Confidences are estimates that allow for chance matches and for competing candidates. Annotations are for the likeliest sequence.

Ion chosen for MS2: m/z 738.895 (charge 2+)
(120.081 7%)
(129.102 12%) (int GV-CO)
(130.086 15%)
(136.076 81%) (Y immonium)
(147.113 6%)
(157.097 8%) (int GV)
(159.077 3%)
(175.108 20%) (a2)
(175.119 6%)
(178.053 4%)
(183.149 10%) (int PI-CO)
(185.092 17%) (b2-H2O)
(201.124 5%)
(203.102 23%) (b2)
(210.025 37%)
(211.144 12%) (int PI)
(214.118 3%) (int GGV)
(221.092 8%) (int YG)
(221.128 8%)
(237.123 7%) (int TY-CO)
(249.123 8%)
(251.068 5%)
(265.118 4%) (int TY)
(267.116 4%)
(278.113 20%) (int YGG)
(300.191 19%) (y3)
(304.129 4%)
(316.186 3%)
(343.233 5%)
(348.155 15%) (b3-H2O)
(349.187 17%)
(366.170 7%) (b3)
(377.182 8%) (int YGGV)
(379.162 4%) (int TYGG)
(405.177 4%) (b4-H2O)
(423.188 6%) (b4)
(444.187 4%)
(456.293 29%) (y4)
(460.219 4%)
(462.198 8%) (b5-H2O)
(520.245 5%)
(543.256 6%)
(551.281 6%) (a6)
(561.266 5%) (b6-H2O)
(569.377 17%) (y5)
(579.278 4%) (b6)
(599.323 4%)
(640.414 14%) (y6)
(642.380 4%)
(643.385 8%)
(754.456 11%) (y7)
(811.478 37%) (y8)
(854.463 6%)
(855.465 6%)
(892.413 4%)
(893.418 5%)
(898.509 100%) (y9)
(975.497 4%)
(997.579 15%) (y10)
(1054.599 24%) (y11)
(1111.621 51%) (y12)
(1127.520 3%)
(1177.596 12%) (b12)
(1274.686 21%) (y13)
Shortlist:
#1 TTYGGVSGNAIRPIA (99%)
Mods: none; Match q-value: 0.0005; Organism: Porites lobata; Peptide ends: one end was not made by the enzyme; Order taken from the database: P13-A15

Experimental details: Species sampled: Porites lobata. Conditions of this sample: material: coral fragment; extract: host S9 post-mitochondrial protein fraction, tryptic digest. Proteins were subjected to digestion with trypsin. The spectra come from Q Exactive, and fragmentation was by HCD.